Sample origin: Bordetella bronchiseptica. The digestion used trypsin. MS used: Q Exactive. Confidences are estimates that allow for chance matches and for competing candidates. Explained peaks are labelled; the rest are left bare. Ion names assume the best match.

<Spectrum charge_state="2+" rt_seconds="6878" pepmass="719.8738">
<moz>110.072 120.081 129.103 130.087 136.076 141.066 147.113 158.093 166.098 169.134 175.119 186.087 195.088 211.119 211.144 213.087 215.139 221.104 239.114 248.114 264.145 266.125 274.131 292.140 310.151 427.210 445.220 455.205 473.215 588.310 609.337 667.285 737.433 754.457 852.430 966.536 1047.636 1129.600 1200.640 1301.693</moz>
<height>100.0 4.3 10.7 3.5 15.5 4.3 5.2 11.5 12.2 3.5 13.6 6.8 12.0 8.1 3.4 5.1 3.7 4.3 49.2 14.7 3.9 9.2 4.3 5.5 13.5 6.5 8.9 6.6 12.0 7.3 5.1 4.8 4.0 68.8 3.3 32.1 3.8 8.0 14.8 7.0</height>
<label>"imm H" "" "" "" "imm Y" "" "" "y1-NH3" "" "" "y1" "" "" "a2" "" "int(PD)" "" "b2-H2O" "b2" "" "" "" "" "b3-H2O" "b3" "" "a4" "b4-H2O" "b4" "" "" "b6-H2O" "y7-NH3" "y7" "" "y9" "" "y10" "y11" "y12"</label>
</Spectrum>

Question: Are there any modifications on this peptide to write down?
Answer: Modifications to report: none.

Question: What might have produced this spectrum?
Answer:
#1 HTAYPDPVQAALR, 0.99

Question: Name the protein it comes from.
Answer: Pyridoxine 5'-phosphate synthase (pdxJ, Q7WH63), residues 19 to 31.

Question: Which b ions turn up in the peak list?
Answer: b2, b3 and b4.